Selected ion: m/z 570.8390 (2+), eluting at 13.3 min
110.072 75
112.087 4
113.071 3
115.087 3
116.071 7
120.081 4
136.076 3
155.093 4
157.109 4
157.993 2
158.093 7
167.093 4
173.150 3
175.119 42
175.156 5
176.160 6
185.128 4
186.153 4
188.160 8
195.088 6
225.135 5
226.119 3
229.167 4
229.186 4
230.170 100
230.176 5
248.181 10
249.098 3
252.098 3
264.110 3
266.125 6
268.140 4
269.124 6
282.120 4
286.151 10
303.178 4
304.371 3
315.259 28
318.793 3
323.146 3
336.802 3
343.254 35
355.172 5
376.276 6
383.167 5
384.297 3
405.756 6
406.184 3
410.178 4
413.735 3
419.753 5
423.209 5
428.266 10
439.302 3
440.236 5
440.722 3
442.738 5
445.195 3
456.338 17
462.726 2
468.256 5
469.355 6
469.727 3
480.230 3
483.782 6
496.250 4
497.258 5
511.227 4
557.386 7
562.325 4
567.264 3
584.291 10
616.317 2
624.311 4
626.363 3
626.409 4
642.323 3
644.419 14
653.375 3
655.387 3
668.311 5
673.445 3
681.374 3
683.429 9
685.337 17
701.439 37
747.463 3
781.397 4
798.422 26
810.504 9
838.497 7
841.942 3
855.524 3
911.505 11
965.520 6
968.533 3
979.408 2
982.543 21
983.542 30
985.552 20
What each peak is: 110.07 is immonium H; 112.09 is immonium R-NH3; 157.11 is y_1-H2O; 158.09 is y_1-NH3; 167.09 is internal-GH-CO; 175.12 is y_1; 195.09 is internal-GH; 230.17 is whole tag; 264.11 is internal-SGH-H2O; 266.13 is internal-HQ; 282.12 is internal-SGH; 286.15 is y_2-NH3; 303.18 is y_2; 315.26 is a_1; 323.15 is internal-GHQ; 343.25 is b_1; 383.17 is internal-TSGH; 410.18 is internal-SGHQ; 419.75 is b_6²⁺; 423.21 is y_3-NH3; 440.24 is y_3; 456.34 is b_2; 480.23 is y_4-NH3; 483.78 is b_7²⁺; 497.26 is y_4; 557.39 is b_3; 562.33 is precursor-NH3²⁺; 567.26 is y_5-NH3; 584.29 is y_5; 626.41 is b_4-H2O; 644.42 is b_4; 668.31 is y_6-NH3; 673.45 is a_5; 683.43 is b_5-H2O; 685.34 is y_6; 701.44 is b_5; 781.40 is y_7-NH3; 798.42 is y_7; 810.50 is a_6; 838.50 is b_6
Leading candidate: [TMT6plex]-IITSGHQR (99%)
Mods: a TMT 6/10/11-plex tag on the N-terminus; Error: +1.8 ppm; Intensity explained: 64%; Neutral mass: 1139.663 Da; Order not fixed by the main ion series: none

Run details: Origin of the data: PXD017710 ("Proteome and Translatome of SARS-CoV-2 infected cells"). The sample is from Homo sapiens. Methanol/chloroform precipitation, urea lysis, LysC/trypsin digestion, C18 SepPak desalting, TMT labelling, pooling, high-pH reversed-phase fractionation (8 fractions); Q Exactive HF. Conditions of this sample: run type: fraction series; material: cells; fraction: 8. Digested with trypsin. Spectra were recorded on Q Exactive HF using HCD fragmentation.